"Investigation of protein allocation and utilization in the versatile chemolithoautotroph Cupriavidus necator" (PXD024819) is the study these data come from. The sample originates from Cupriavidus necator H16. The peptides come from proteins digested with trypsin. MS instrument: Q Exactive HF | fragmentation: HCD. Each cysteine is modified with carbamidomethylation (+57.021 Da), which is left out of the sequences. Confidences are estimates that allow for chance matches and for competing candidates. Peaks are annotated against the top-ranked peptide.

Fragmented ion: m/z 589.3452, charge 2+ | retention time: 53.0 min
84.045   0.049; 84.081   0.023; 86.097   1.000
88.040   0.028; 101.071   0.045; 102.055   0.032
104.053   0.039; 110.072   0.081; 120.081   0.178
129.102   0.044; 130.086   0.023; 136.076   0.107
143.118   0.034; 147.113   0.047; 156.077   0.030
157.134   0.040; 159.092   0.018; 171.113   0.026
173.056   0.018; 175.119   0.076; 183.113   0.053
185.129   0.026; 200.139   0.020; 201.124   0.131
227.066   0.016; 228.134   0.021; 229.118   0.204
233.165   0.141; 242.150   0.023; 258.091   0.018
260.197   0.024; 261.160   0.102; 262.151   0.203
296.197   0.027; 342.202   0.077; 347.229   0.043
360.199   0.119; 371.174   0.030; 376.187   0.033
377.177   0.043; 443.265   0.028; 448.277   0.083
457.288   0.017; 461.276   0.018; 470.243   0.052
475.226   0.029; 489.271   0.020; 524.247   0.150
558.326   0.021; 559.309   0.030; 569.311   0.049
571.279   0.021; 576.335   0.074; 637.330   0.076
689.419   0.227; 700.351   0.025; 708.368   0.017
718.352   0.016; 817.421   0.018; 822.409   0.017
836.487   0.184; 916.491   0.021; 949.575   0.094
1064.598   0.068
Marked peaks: [(84.045, "imm(Q-NH3)"), (84.081, "imm(K-NH3)"), (86.097, "imm(L/I)"), (88.040, "imm(D)"), (101.071, "imm(Q)"), (120.081, "imm(F)"), (129.102, "y1-H2O"), (130.086, "y1-NH3"), (147.113, "y1"), (201.124, "a2"), (229.118, "b2"), (233.165, "internal-LF-CO"), (242.150, "internal-LQ"), (260.197, "y2"), (261.160, "internal-LF"), (342.202, "b3"), (347.229, "y3"), (376.187, "internal-DLF"), (448.277, "y4"), (461.276, "a4"), (489.271, "b4"), (558.326, "y5-H2O"), (559.309, "y5-NH3"), (576.335, "y5"), (689.419, "y6"), (836.487, "y7"), (949.575, "y8"), (1064.598, "y9")]
Interpretation: LDLFLQTSLK
Probability correct: 99%
Could also be: none
Modified residues: none
Formula: C55H92N12O16
Mass error: +0.4 ppm
Backbone bonds with an ion: 9 of 9
Protein match: Bifunctional chorismate mutase/prephenate dehydratase (pheA, Q0KDI2)
Observed mass: 1176.676 Da
Specificity: one end was not made by the enzyme